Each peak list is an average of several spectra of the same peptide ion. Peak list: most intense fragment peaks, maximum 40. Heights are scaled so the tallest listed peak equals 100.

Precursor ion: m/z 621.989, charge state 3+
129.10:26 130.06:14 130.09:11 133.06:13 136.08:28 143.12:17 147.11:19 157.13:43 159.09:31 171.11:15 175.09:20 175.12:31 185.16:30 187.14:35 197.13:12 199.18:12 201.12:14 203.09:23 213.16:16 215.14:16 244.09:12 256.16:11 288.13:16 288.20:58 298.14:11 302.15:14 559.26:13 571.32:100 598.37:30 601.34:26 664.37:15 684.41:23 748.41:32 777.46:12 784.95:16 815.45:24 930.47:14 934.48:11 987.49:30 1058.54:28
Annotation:
y1	175.12
y6	601.34
y7	748.41
y8	934.48
b2	203.09
b3	302.15
b10	930.47
a2	175.09
W immonium	159.09
Rank 1: AMVIATGANTWFGQLAGR
Match confidence: strong, 90%
Modified residues: none
Calculated monoisotopic mass: 1862.9461 Da
Share of listed intensity explained: 22%
Protein's organism: Escherichia coli
Order not fixed by the main ion series: A1-M2, I4-T10, G13-G17

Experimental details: The sample originates from Escherichia coli. Fragmentation by HCD.